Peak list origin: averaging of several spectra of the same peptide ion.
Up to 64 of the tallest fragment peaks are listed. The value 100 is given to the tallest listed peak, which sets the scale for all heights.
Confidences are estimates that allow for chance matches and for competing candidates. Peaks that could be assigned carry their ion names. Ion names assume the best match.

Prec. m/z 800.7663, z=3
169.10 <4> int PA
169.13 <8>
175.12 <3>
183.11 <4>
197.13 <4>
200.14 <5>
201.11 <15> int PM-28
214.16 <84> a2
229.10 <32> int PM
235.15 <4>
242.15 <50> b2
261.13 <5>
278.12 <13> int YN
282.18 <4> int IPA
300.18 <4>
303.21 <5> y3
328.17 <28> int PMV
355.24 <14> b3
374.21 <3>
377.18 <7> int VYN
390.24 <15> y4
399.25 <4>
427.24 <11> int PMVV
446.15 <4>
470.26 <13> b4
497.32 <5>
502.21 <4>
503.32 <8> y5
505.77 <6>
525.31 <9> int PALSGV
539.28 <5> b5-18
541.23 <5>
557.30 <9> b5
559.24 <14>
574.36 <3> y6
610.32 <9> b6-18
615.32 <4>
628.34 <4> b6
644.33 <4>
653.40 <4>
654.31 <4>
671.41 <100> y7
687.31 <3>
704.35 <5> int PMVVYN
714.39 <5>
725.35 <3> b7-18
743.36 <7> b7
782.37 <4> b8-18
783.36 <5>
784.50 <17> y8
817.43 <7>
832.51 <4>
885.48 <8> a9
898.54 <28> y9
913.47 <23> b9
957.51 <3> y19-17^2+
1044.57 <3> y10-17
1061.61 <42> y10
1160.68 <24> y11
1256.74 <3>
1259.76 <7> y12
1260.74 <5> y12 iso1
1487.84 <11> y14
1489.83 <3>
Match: (+57.02)-AIIDSADGLPMVVYNIPALSGVK (confidence 0.99)
PTMs: carbamidomethylation on the N-terminus; Chemical formula: C108H178N26O33S; Backbone bonds with an ion: 17 of 22; Protein match: N-acetylneuraminate lyase (nanA, P0A6L4); Species: Escherichia coli; Residues the ladder does not order: A1-I2, G8-L9, P10-M11, G21-K23

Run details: The sample analysed here came from Escherichia coli. Fragment ions were generated by HCD.